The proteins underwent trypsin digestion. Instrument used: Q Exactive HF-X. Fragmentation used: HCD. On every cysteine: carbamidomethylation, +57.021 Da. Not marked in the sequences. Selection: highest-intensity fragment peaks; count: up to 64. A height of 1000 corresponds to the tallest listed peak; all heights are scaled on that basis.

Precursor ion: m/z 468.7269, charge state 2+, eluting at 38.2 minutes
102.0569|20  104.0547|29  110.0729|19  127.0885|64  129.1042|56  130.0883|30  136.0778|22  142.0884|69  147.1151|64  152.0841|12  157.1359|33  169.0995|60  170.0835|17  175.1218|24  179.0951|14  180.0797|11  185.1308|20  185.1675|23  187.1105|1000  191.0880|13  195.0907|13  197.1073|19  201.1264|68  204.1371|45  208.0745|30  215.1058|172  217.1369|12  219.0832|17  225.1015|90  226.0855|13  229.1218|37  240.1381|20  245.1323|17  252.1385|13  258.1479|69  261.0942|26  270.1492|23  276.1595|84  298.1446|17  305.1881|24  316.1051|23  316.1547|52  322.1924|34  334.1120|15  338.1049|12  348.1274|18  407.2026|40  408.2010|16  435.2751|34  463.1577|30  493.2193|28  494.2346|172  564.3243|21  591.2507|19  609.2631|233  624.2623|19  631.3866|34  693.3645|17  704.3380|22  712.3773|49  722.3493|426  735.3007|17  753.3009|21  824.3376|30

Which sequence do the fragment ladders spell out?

Precursor: m/z 468.7269; charge: 2+; neutral mass: 935.439 Da.

y series (read from the C-terminus; start 19.018, water plus a proton):
y1 147.1151: +128.0973 = K
y2 276.1595: +129.0444 = E
y3 407.2026: +131.0431 = M
y4 494.2346: +87.0320 = S
y5 609.2631: +115.0285 = D
y6 722.3493: +113.0862 = L/I
From the final y ion to the whole peptide (MH+): 214.10 = possibly D + V (order not shown)

That gives (214.10 Da)LDSMEK; these steps do not settle the rest. Read L as L or I.

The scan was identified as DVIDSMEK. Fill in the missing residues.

214.10 = DV (calculated 214.095)
The whole peptide comes to 935.427 Da, against 935.439 measured.

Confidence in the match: secure, 99%
Peaks accounted for:
a2	187.1105
y6	722.3493
y5	609.2631
b2	215.1058
y4	494.2346
y2	276.1595
y2-H2O	258.1479
ID-CO internal	201.1264
y1	147.1151
y1-H2O	129.1042
IDS internal	316.1547
y3	407.2026
ID internal	229.1218
DSME internal	463.1577
y1-NH3	130.0883
immonium M	104.0547
ME internal	261.0942
y6-H2O	704.3380
immonium E	102.0569
y5-H2O	591.2507
SME internal	348.1274
SM internal	219.0832
IDS-H2O internal	298.1446
DSM internal	334.1120
SM-CO internal	191.0880